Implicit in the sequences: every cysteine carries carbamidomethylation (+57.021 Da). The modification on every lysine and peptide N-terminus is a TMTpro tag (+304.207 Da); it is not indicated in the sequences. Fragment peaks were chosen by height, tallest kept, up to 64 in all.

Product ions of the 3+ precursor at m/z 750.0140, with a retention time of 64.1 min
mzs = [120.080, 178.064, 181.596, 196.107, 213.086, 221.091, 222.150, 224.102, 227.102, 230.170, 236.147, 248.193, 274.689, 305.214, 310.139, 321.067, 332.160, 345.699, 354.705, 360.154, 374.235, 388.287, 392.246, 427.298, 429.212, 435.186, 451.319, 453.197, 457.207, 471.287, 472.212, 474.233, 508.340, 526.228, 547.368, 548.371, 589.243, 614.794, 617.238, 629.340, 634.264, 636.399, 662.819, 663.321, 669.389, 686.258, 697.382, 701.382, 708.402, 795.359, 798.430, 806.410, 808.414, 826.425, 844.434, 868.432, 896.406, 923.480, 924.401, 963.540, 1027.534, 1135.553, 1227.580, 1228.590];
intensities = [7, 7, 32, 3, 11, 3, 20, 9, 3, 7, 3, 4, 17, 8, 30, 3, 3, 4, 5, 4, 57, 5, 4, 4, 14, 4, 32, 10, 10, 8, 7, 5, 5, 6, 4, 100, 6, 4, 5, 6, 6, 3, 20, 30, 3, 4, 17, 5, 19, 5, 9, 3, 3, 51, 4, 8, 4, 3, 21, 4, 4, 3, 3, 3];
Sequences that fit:
1) S(+79.97)PPEEPPDFCCPK (confidence 0.99)
PTMs: phosphorylation on S1
Molecular formula: C83[13C]14H149N18[15N]4O32PS2
Theoretical neutral mass: 2247.0238 Da
Mass error: -1.6 ppm
Share of listed intensity explained: 63%
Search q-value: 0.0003
Taxon: Mus musculus
Peaks accounted for:
* 548.371 = y2
* 826.425 = b5-H3PO4
* 451.319 = y1
* 310.139 = internal-PPD
* 663.321 = y8++ isotope
* 924.401 = b5
* 662.819 = y8++
* 708.402 = y3
* 274.689 = y2++
* 697.382 = b4-H3PO4
* 213.086 = internal-PD
* 457.207 = internal-PPDF
* 453.197 = internal-PPEE
* 305.214 = tag ion
* 471.287 = b2-H3PO4
* 868.432 = y4
* 120.080 = Imm-F
* 472.212 = b1
* 354.705 = y3++
* 617.238 = internal-PPDFC
* 795.359 = b4
* 360.154 = internal-PDF
* 896.406 = a5
* 1135.553 = b8-H3PO4
* 1228.590 = y7 isotope
* 227.102 = internal-PE
* 321.067 = internal-CC
* 923.480 = b6-H3PO4
* 1227.580 = y7

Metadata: Organism: Mus musculus. Experimental condition: strain: Collaborative Cross strains (mixed in multiplex); material: heart; treatment: fasted 6 hours; extract: Fe-NTA phosphopeptide enrichment; multiplexed samples: male and female mice of 58 Collaborative Cross strains plus pooled reference. Digestion: trypsin. Frag. method: HCD.